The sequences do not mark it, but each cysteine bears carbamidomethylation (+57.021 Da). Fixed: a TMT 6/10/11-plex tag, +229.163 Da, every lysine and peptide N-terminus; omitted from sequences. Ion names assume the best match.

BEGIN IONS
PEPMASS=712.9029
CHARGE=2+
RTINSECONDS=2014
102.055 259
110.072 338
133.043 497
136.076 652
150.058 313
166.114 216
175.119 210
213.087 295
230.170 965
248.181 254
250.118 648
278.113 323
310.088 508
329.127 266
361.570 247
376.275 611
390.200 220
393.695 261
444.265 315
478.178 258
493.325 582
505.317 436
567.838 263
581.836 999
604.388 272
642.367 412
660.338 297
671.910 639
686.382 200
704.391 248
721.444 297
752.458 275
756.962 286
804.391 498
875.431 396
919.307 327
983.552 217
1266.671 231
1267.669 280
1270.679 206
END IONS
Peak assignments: nothing assigned
Ranking: no peptide assigned
Measured neutral mass: 1423.791 Da

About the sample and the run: Sample source (organism): Oceanidesulfovibrio marinus. Sample conditions: run type: fraction series; strain: CS1; material: cells. Cleaved with trypsin. MS instrument: Q Exactive Plus | fragmentation: HCD.